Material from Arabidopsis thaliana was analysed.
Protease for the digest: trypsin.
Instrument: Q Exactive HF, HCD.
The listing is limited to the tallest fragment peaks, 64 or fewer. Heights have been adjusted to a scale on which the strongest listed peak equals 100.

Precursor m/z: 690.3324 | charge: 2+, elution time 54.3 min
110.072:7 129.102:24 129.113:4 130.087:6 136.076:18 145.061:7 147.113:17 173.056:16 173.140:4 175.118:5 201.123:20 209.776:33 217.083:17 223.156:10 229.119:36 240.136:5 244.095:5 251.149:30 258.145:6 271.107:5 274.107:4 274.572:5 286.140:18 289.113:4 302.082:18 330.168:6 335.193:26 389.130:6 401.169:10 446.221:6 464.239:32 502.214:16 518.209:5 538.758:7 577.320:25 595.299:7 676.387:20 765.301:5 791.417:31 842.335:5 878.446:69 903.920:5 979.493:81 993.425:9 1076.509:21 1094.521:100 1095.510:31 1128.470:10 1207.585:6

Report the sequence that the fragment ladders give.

Precursor at m/z 690.3324 and 2+, hence neutral mass 1378.650 Da.

y-ion ladder, read starting at the C-terminus, from H2O plus a proton (19.018):
y1 147.113: +128.095 = K
y3 335.193: +188.080 = maybe G + M, or S + T; order not shown
y4 464.239: +129.046 = E
y5 577.320: +113.081 = L/I
y6 676.387: +99.067 = V
y7 791.417: +115.030 = D
y8 878.446: +87.029 = S
y9 979.493: +101.047 = T
y10 1094.521: +115.028 = D
Whole peptide (MH+) minus the last y ion: 285.14 = maybe E + R, or V + W; order not shown

From a start of one proton (1.007), the b ions read from the N-terminal end:
b2 173.056: +172.049 = maybe D + G; order not shown
b3 286.140: +113.084 = L/I
b4 401.169: +115.029 = D
b5 502.214: +101.045 = T

Putting the steps together: [gap 172.049]LDTSDVLE[gap 188.080]K. This is not a full sequence. I and L are not distinguished.

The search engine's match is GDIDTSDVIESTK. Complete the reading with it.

GD weighs 172.048, for the gap of 172.049.
ST weighs 188.080, for the gap of 188.080.
Its calculated mass is 1378.646 Da, and the precursor gives 1378.650.

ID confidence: confident, 99%
Peak annotations:
mz,ion
129.102,y1-H2O
130.087,y1-NH3
145.061,a2
147.113,y1
173.056,b2
201.123,internal DI-CO
217.083,internal DT
229.119,internal DI
258.145,a3
286.140,b3
330.168,internal IDT
335.193,y3
401.169,b4
446.221,y4-H2O
464.239,y4
502.214,b5
538.758,y10-H2O++
577.320,y5
595.299,y11-H2O++
676.387,y6
791.417,y7
878.446,y8
979.493,y9
1076.509,y10-H2O
1094.521,y10